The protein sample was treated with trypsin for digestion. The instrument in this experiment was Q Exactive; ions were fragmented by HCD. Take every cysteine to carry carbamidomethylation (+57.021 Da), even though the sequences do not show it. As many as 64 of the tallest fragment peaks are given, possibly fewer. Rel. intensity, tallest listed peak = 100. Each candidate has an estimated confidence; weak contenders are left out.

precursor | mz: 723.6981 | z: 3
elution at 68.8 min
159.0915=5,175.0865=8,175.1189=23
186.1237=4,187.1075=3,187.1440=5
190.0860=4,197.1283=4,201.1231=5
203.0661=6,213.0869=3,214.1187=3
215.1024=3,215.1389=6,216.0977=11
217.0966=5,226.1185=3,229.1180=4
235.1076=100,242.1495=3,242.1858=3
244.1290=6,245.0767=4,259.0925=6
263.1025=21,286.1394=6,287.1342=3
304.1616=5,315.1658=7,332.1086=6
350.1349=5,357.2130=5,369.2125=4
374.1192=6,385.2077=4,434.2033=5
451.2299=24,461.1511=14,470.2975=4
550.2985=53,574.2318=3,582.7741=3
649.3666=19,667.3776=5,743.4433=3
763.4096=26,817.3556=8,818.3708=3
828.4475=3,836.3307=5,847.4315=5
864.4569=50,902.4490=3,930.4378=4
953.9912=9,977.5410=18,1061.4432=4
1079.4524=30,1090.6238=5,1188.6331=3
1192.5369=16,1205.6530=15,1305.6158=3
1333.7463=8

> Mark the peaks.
{"y1": 175.1189, "internal NV-CO": 186.1237, "internal IT-CO": 187.1440, "internal IT-H2O": 197.1283, "internal DI-CO": 201.1231, "internal SD": 203.0661, "internal NV": 214.1187, "internal IT": 215.1389, "internal TN": 216.0977, "y3²⁺": 226.1185, "internal DI": 229.1180, "a2": 235.1076, "internal IK": 242.1858, "internal KD": 244.1290, "internal DE": 245.0767, "internal EE": 259.0925, "b2": 263.1025, "y2-NH3": 287.1342, "y2": 304.1616, "internal TNV": 315.1658, "internal SDE": 332.1086, "b3": 350.1349, "internal IKD": 357.2130, "internal DEE": 374.1192, "y3-NH3": 434.2033, "y3": 451.2299, "internal SDEE": 461.1511, "internal IKDI": 470.2975, "y4": 550.2985, "y5": 649.3666, "y11²⁺": 667.3776, "y6": 763.4096, "b7": 836.3307, "y7-NH3": 847.4315, "y7": 864.4569, "y16²⁺": 953.9912, "y8": 977.5410, "b9-H2O": 1061.4432, "b9": 1079.4524, "y9": 1090.6238, "y10-NH3": 1188.6331, "b10": 1192.5369, "y10": 1205.6530, "b11": 1305.6158, "y11": 1333.7463}

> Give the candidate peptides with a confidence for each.
DFSDEEIKDIITNVVFER
Confidence in the match: 99%
Lower-ranked matches: n/a